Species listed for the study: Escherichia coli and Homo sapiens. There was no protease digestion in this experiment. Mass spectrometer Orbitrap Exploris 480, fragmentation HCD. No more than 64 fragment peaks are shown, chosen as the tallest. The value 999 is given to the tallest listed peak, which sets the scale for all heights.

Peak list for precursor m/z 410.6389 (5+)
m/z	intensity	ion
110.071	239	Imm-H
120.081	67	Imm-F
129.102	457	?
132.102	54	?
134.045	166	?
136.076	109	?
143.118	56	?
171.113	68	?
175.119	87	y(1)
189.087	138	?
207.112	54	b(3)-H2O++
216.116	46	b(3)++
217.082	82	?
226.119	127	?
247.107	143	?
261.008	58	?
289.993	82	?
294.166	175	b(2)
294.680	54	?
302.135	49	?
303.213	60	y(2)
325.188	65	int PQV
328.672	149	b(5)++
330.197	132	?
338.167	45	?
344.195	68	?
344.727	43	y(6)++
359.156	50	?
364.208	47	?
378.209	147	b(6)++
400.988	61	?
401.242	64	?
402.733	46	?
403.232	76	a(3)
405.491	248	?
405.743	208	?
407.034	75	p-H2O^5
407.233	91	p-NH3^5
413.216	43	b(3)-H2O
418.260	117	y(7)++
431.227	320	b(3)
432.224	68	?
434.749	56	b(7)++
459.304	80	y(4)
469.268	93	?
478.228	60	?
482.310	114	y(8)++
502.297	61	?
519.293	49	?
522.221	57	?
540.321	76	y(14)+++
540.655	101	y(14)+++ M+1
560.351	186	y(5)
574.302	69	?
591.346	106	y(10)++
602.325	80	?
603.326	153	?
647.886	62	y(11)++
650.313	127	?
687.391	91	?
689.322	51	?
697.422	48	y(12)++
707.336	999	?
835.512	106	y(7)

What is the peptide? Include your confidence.
RHHPQVLSMKFKTGVKR, probability 0.99

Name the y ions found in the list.
y1, y2, y4, y5, y6, y7, y8, y10, y11, y12 and y14.

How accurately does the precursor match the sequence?
m/z (calc) = 410.6388; error = +0.2 ppm.

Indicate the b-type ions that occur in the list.
b2, b3, b5, b6 and b7.